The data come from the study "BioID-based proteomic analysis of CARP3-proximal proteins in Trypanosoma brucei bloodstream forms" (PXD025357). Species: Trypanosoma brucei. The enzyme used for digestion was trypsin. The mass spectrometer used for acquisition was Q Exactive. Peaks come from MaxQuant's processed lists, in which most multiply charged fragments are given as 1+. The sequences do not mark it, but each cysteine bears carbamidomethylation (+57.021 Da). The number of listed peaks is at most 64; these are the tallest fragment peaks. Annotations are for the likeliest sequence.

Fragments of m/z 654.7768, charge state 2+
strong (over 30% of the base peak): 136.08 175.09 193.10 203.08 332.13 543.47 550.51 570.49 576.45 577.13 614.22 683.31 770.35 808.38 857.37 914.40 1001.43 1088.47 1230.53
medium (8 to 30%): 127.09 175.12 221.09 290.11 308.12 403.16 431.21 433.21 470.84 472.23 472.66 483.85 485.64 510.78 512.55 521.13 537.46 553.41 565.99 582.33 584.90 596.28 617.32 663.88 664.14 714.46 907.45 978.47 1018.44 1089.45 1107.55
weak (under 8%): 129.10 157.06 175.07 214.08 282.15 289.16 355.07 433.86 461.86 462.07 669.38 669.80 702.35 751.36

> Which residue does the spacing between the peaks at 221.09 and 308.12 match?
Difference 87.03, in line with serine (S) (residue mass 87.03).

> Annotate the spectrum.
136.08 [immonium Y], 175.12 [y1], 193.10 [a2], 203.08 [b2-H2O], 221.09 [b2], 289.16 [y3], 290.11 [b3-H2O], 308.12 [b3], 433.21 [y5], 596.28 [y6], 683.31 [y7], 770.35 [y8], 857.37 [y9], 914.40 [y10], 1001.43 [y11], 1088.47 [y12]

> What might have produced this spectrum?
1. GYSSGSSSYGSGGR (confidence 99%)

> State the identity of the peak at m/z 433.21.
It is y5 at m/z 433.21: the last 5 residues (GSGGR), charge 1+.

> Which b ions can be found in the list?
b2 and b3.

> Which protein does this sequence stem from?
Keratin, type II cytoskeletal 2 epidermal (KRT2, P35908, Homo sapiens), residues 531 to 544.